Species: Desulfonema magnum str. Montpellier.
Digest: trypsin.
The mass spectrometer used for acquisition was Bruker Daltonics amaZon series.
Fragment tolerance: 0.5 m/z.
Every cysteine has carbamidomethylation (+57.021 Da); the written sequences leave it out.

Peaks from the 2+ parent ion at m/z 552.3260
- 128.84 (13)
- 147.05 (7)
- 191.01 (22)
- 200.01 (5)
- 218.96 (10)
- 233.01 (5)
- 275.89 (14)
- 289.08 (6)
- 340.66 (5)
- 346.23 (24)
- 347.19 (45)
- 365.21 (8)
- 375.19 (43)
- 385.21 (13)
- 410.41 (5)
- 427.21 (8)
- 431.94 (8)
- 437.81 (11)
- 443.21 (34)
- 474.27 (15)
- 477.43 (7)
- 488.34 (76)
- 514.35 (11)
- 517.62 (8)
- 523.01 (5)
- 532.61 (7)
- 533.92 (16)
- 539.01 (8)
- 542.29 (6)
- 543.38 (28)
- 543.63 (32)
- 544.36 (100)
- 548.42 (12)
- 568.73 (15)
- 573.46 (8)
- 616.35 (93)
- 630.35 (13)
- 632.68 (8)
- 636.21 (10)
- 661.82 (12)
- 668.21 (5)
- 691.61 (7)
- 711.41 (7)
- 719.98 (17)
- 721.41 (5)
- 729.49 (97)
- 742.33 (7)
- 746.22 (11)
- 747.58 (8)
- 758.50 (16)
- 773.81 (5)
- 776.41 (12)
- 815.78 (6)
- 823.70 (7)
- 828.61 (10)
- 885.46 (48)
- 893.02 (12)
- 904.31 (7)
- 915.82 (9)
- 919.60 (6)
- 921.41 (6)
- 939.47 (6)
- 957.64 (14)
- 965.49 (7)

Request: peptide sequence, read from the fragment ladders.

Precursor at m/z 552.3260 and 2+, hence neutral mass 1102.637 Da.

For the y series, read from the C-terminus and start from water plus a proton (19.018):
y1 147.05: +128.03 = K/Q
y3 289.08: +142.03 = tentatively A + A
y4 346.23: +57.15 = G
y5 474.27: +128.04 = K/Q
y7 616.35: +142.08 = tentatively A + A
y8 729.49: +113.14 = L/I
y9 828.61: +99.12 = V
y10 885.46: +56.85 = G
Subtracting the last y ion from MH+: 218.18 = a gap, perhaps A + F, or A + M(+15.99), or M + S

b fragments, read from the N-terminus, starting with one proton (1.007):
b 375.19: +374.18 = a gap that this step does not resolve
b 488.34: +113.15 = L/I
b 630.35: +142.01 = tentatively A + A
b 758.50: +128.15 = K/Q
b 957.64: +199.14 = a gap, perhaps A + K/Q
Beyond the last b ion, up to the whole peptide (MH+, less water): 127.99 = K/Q

So far the sequence reads [218.18 Da]GVL[142.01 Da](K/Q)G[142.03 Da](K/Q), with masses in place of the unread parts. Any L could be I.

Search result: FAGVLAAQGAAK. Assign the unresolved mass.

- FA: calculated 218.106, observed 218.18
- AA: calculated 142.074, observed 142.01
- AA: calculated 142.074, observed 142.03
Calculated mass 1102.613 Da; observed 1102.637 Da.

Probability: 99%
Peaks accounted for: 147.05 y1, 191.01 a2, 289.08 y3, 346.23 y4, 347.19 a4, 365.21 y8++, 375.19 b4, 443.21 y10++, 474.27 y5, 488.34 b5, 542.29 b6-NH3, 543.63 prec-H2O++, 616.35 y7, 630.35 b7, 711.41 y8-H2O, 729.49 y8, 758.50 b8, 828.61 y9, 885.46 y10, 957.64 b11